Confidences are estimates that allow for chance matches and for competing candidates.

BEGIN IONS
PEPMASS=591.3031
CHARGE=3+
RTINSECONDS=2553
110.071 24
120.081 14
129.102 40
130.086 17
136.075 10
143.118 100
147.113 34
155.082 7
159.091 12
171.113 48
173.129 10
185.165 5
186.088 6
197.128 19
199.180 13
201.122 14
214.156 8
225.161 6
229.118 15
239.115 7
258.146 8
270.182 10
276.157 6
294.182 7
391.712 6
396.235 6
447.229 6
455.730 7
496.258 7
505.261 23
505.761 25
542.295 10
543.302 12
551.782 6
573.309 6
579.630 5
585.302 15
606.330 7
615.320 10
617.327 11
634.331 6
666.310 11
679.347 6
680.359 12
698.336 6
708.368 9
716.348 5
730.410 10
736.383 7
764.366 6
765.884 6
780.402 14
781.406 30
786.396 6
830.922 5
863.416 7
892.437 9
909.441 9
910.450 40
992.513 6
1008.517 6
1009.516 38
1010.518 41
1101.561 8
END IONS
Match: QLDWKDQQLNNLEK (prob. 99%)
Formula: C77H122N22O26; Calculated monoisotopic mass: 1770.8901 Da; Backbone bonds with an ion: 8 of 13; Source protein: Inward rectifier potassium channel 16 (Kcnj16, Q9Z307); Protein positions: 343-356
Peaks accounted for:
| m/z | ion |
|---|---|
| 129.10 | y1-18 |
| 130.09 | y1-17 |
| 147.11 | y1 |
| 159.09 | W immonium |
| 214.16 | a2 |
| 258.15 | y2-18 |
| 276.16 | y2 |
| 585.30 | prec-18^3+ |
| 606.33 | y10-18^2+ |
| 615.32 | y10^2+ |
| 617.33 | y5 |
| 708.37 | y11^2+ |
| 730.41 | y6 |
| 765.88 | y12^2+ |
| 1101.56 | y9 |

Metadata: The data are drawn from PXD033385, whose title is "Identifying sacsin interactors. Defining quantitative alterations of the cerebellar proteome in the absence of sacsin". Species listed for the study: Homo sapiens and Mus musculus. Sample details: strain: C57BL/6; material: cerebellum; genotype: wild type; extract: whole tissue lysate (8 M urea); method: Orbitrap Exploris 480. Protein cleavage by trypsin. Ion dissociation was performed by HCD.